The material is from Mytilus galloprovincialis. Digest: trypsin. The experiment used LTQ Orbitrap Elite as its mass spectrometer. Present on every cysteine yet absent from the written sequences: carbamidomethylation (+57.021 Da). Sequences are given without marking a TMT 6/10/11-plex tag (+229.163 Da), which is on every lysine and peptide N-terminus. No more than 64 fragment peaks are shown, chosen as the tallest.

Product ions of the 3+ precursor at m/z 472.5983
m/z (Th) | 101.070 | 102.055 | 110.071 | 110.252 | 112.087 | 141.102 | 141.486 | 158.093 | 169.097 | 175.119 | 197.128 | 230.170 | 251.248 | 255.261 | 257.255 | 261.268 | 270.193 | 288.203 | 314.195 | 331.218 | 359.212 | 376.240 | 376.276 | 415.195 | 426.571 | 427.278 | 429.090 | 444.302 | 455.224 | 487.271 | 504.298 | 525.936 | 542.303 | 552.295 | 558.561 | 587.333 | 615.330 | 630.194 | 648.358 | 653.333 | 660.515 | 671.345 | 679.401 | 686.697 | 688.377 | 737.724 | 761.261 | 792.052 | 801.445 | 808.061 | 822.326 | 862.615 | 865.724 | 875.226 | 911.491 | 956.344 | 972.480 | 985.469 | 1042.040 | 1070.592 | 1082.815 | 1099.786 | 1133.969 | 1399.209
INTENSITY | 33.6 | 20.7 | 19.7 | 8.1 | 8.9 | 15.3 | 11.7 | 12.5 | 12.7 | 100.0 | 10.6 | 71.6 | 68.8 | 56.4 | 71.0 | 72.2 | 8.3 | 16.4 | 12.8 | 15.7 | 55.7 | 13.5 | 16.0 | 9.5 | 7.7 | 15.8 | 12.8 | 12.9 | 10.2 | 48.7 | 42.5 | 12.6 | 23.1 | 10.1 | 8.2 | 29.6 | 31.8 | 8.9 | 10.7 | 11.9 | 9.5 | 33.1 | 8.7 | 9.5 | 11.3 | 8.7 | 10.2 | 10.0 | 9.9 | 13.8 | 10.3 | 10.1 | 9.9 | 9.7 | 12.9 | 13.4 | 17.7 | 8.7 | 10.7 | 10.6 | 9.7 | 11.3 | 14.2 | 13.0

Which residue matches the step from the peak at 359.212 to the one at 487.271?
The gap is 128.059, which matches glutamine (Q), residue mass 128.059.

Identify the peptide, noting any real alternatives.
EQQIEDLRR
Certainty: secure, 99%

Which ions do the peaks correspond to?
m/z 175.119: y1
m/z 230.170: tag ion
m/z 359.212: b1
m/z 487.271: b2
m/z 101.070: imm Q
m/z 671.345: y5-NH3
m/z 615.330: b3
m/z 587.333: a3
m/z 542.303: y4-NH3
m/z 102.055: imm E
m/z 972.480: b6
m/z 427.278: y3-NH3
m/z 331.218: y2
m/z 911.491: y7-H2O
m/z 444.302: y3
m/z 314.195: y2-NH3
m/z 158.093: y1-NH3
m/z 688.377: y5
m/z 801.445: y6
m/z 112.087: imm R-NH3